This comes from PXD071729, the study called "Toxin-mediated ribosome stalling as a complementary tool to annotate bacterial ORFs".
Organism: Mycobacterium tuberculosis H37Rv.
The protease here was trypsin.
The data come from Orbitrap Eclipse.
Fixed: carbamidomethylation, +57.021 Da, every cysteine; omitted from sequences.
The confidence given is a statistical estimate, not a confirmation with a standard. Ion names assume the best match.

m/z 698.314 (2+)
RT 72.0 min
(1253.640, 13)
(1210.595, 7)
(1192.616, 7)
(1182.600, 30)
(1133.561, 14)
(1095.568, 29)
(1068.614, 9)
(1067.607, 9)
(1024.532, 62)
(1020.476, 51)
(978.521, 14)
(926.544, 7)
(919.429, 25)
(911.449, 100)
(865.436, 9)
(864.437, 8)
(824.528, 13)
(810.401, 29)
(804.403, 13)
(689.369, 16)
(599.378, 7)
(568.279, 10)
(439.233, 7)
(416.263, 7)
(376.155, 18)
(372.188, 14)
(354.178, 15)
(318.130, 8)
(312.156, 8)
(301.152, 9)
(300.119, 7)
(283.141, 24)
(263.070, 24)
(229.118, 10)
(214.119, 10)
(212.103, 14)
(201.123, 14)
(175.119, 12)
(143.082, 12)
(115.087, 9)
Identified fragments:
175.119  y1
416.263  y4
689.369  y6
804.403  y7
919.429  y8
1020.476  y9
1133.561  y10
263.070  b2
376.155  b3
312.156  b3-CH4SO
Assignment: M[+15.9949]DLTDDSWAAVR (99%)
Modified residues: oxidation on M1 | Formula: C58H90N16O22S | Intensity explained: 27% | Source protein: Transcription termination/antitermination protein NusG (nusG, P9WIU9) | Order not shown by the fragments: M1-D2, S7-W8, A9-V11